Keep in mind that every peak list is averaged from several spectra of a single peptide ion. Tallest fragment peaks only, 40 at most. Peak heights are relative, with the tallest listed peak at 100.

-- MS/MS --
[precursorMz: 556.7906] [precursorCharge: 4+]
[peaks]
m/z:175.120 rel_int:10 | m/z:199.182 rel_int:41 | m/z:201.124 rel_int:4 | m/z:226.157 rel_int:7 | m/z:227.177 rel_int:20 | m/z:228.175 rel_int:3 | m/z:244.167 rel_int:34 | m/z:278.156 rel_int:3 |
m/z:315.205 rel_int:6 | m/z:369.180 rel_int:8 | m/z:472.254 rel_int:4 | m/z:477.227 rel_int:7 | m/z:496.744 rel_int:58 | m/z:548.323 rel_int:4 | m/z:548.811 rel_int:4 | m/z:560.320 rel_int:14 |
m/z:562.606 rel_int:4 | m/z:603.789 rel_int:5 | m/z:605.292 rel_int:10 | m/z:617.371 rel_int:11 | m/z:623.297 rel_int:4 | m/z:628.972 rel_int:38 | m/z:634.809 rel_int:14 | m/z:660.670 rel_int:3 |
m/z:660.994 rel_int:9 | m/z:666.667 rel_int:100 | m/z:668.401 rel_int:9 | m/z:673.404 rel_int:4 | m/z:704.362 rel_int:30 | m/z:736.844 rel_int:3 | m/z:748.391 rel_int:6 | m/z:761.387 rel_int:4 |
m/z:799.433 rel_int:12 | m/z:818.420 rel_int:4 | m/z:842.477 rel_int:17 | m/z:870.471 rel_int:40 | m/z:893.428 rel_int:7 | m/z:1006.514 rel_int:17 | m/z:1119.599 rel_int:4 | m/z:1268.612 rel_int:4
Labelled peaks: 175.120 is y1 +R, 477.227 is y4 +NGM, 496.744 is y8^2+, 603.789 is y10^2+ +VD, 736.844 is y12^2+ +HE, 562.606 is y14^3+ +GR, 605.292 is y15^3+ +Q, 628.972 is y16^3+ +A, 666.667 is y17^3+ +L, 704.362 is y18^3+ +L, 227.177 is b2 +LL, 199.182 is a2
Possible peptides:
1. LLLAQGRHEVDFPRDNGMR: 0.99
Modifications: none; Bonds covered: 10 of 18; From protein: L-serine dehydratase 1 (sdaA, P16095); Order taken from the database: G6-R7, H8-E9, V10-D11, F12-D15, N16-M18

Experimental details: The sample derives from Escherichia coli. Ion dissociation was performed by HCD.